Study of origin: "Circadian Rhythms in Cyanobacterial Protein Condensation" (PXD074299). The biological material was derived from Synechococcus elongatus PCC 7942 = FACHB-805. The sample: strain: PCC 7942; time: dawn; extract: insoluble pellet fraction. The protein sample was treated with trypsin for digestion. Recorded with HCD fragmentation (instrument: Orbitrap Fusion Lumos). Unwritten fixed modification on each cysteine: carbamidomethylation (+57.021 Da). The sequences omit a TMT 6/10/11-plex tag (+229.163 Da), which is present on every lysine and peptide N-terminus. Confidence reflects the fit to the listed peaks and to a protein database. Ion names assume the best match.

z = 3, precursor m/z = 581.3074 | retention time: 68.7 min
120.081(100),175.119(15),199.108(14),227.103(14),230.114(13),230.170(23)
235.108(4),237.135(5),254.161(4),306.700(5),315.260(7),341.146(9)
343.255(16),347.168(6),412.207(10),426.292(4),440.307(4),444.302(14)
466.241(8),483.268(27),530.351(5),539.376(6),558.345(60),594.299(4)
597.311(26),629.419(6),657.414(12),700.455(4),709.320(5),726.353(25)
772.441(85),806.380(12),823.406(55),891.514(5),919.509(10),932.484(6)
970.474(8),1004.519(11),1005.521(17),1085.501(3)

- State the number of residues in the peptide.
  It has 13 residues.

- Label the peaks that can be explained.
  120.081 = imm. F, 199.108 = internal PE-CO, 227.103 = internal PE, 230.114 = y2, 230.170 = tag ion, 254.161 = internal PR, 315.260 = a1, 341.146 = internal PEN, 343.255 = b1, 412.207 = y7²⁺, 426.292 = b2-H2O, 444.302 = b2, 466.241 = y4-NH3, 483.268 = y4, 530.351 = a3, 558.345 = b3, 594.299 = internal PENPR, 597.311 = y5, 629.419 = a4, 657.414 = b4, 726.353 = y6, 772.441 = b5, 806.380 = y7-NH3, 823.406 = y7, 891.514 = a6, 919.509 = b6, 970.474 = y8, 1085.501 = y9

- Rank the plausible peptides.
  ITNVDFPENPRPN [99%]